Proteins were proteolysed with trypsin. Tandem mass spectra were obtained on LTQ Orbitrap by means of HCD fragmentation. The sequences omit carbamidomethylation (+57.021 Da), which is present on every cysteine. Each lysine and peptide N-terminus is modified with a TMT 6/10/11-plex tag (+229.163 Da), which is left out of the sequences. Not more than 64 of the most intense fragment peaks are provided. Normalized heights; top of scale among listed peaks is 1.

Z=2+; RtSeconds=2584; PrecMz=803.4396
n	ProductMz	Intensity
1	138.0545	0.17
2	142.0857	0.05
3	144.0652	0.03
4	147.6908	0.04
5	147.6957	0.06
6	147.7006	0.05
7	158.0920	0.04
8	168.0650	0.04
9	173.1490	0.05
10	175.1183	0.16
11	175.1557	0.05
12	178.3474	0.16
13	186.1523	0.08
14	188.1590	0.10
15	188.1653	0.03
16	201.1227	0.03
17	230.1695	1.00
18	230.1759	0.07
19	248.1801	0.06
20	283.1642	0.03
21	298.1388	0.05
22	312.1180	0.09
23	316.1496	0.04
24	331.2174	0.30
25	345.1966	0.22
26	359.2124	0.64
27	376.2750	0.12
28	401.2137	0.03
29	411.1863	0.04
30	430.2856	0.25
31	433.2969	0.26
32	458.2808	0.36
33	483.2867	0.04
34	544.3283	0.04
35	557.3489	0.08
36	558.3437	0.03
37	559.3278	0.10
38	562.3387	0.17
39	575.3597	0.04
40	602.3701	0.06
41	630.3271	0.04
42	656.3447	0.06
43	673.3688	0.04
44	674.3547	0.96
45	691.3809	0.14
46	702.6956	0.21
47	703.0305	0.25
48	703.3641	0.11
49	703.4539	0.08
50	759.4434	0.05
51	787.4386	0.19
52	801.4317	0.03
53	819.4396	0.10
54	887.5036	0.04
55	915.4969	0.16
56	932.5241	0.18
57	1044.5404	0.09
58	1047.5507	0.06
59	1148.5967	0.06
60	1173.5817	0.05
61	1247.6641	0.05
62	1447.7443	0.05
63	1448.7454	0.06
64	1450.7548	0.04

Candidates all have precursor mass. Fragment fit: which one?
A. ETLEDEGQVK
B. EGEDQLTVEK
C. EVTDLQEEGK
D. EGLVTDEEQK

C, which is EVTDLQEEGK.

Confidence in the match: almost certain, 99%
Explained peaks:
- 201.1227: int. VT
- 230.1695: intact tag
- 298.1388: int. VTD-H2O
- 316.1496: int. VTD
- 331.2174: a(1)
- 359.2124: b(1)
- 376.2750: y(1)
- 401.2137: y(5)-H2O²⁺
- 430.2856: a(2)
- 433.2969: y(2)
- 458.2808: b(2)
- 544.3283: y(3)-H2O
- 559.3278: b(3)
- 562.3387: y(3)
- 656.3447: b(4)-H2O
- 673.3688: y(4)-H2O
- 674.3547: b(4)
- 691.3809: y(4)
- 759.4434: a(5)
- 787.4386: b(5)
- 801.4317: y(5)-H2O
- 819.4396: y(5)
- 887.5036: a(6)
- 915.4969: b(6)
- 932.5241: y(6)
- 1044.5404: b(7)
- 1047.5507: y(7)
- 1148.5967: y(8)
- 1173.5817: b(8)
- 1247.6641: y(9)